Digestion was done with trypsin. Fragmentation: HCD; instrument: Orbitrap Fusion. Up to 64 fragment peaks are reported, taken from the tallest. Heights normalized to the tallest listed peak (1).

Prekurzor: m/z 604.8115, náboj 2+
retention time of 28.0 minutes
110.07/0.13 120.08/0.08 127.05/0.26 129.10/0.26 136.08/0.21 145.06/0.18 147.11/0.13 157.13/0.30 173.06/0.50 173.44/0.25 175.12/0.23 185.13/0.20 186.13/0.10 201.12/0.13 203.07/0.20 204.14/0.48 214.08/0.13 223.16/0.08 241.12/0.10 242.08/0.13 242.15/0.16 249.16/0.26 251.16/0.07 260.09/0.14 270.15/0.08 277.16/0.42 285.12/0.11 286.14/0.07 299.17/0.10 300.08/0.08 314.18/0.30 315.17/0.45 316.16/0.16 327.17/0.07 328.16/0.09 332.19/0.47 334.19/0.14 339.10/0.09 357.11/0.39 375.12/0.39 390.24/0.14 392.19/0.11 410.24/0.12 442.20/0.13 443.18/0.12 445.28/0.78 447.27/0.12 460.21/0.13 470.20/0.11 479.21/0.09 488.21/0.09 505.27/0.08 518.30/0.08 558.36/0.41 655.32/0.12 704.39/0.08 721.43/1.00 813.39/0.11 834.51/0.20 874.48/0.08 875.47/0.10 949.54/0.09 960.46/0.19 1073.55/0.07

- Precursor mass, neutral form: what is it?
  Neutral mass = 2 × (m/z − 1.00728) = 1207.608 Da.

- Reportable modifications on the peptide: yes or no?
  No, none.

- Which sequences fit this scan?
  GDSDIYILQGK, probability 99%

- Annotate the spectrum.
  {"y1": 147.11, "y2": 204.14, "y3": 332.19, "y4": 445.28, "y5": 558.36, "y6": 721.43, "y7": 834.51, "y8": 949.54, "b2": 173.06, "b3": 260.09, "b4": 375.12, "b5": 488.21, "y1-H2O": 129.10, "y2-H2O": 186.13, "y3-H2O": 314.18, "y3-NH3": 315.17, "b3-H2O": 242.08, "b4-H2O": 357.11, "b5-H2O": 470.20, "a2": 145.06, "DS internal": 203.07, "LQ internal": 242.15, "IY-CO internal": 249.16, "IY internal": 277.16, "LQG internal": 299.17, "IYI internal": 390.24, "SDIY internal": 479.21, "DIYI internal": 505.27, "YILQ internal": 518.30, "imm(Y)": 136.08}

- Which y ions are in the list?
  y1, y2, y3, y4, y5, y6, y7 and y8.